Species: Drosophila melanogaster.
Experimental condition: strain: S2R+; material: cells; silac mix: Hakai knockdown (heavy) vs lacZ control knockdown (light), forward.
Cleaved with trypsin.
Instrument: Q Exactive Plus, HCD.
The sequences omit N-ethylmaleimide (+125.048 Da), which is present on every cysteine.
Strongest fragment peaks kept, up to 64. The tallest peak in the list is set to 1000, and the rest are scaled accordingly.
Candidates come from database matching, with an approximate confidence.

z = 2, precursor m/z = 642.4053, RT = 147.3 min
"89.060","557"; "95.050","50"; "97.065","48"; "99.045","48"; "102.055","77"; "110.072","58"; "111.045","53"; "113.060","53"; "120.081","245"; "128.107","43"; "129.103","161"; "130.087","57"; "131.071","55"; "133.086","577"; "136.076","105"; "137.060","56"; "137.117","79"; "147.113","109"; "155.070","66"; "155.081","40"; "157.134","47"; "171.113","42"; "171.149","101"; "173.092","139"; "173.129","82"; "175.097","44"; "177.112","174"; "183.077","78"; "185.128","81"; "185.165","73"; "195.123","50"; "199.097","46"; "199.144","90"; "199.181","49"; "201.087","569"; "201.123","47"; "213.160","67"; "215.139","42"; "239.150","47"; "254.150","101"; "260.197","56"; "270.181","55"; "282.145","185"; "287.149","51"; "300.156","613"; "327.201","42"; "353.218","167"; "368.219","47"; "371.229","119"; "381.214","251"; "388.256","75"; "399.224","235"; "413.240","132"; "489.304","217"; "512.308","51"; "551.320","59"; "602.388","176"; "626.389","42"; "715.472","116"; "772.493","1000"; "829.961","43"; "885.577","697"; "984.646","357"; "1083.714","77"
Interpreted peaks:
102.055	a1
129.103	y1-H2O
130.087	y1-NH3
147.113	y1
171.113	int(AV)
171.149	int(VV-CO)
173.092	a2
183.077	b2-H2O
185.165	int(VL-CO)
199.144	int(VV)
201.087	b2
213.160	int(VL)
215.139	int(LT)
260.197	y2
270.181	int(AVV)
282.145	b3-H2O
300.156	b3
371.229	y3-NH3
381.214	b4-H2O
388.256	y3
399.224	b4
489.304	y4
512.308	b5
551.320	b6-H2O
602.388	y5
715.472	y6
772.493	y7
885.577	y8
984.646	y9
1083.714	y10
Top hit: EAVVLGLLTQLK
Conf.: 99%
Chemical formula: C59H106N14O17
Precursor mass error: +7.8 ppm
Order not fixed by the main ion series: E1-A2